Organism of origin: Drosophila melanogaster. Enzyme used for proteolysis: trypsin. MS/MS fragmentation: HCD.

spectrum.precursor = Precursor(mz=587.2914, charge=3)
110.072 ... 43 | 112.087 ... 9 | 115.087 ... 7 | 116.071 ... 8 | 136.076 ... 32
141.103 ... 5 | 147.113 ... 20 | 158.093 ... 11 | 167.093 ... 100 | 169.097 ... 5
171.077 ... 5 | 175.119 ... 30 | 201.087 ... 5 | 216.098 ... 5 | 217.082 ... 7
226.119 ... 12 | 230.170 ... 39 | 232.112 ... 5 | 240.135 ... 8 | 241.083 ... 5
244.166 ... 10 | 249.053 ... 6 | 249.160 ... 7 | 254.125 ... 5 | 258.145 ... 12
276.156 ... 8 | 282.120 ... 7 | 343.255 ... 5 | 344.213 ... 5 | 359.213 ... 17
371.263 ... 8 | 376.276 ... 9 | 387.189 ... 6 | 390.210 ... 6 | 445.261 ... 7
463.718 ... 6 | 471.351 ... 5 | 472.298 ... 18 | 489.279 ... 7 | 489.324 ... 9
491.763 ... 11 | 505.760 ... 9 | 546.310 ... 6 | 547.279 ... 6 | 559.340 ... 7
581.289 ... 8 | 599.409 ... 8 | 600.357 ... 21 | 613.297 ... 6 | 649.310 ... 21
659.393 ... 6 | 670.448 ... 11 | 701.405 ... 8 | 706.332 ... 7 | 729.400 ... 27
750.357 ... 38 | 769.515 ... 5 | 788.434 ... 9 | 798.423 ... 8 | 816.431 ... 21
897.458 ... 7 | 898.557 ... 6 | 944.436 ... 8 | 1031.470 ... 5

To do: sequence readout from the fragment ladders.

Precursor m/z 587.2914, charge 3+, neutral mass 1758.852 Da.

y series from the C-terminal end, starting value H2O + H+ (19.018):
y1 175.119: +156.101 = R
y3 390.210: +215.091 = a gap that could be N + T, or Q + S
y4 489.279: +99.069 = V
y5 649.310: +160.031 = C(+57.02)
y6 750.357: +101.047 = T
y7 944.436: +194.079 = H(+57.02)
y8 1031.470: +87.034 = S
The whole peptide (MH+) lies 728.39 above the last y ion, matching an unread stretch

b series, N-terminal residue first, counted from a proton (1.007):
b1 359.213: +358.206 = E with the terminal +229.16
b2 472.298: +113.085 = L/I
b3 600.357: +128.059 = Q
b4 729.400: +129.043 = E
b5 816.431: +87.031 = S

So far the sequence reads (tmt)-ELQESH(cam)TC(cam)V[215.091]R, with masses in place of the unread parts. Any L could be I.

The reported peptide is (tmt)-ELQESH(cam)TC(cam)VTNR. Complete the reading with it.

215.091 Da is TN, whose residues add up to 215.091.
Whole peptide: calculated 1758.852 Da, measured 1758.852.

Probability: 90%
Peak identities: 175.119 y(1) | 390.210 y(3) | 489.279 y(4) | 649.310 y(5) | 750.357 y(6) | 944.436 y(7) | 1031.470 y(8) | 359.213 b(1) | 472.298 b(2) | 600.357 b(3) | 729.400 b(4) | 816.431 b(5) | 505.760 b(6)^2+ | 158.093 y(1)-NH3 | 463.718 y(7)-H2O^2+ | 798.423 b(5)-H2O | 547.279 b(7)-H2O^2+ | 701.405 a(4) | 788.434 a(5) | 581.289 prec-H2O^3+ | 110.072 imm. H | 112.087 imm. R-NH3 | 230.170 intact tag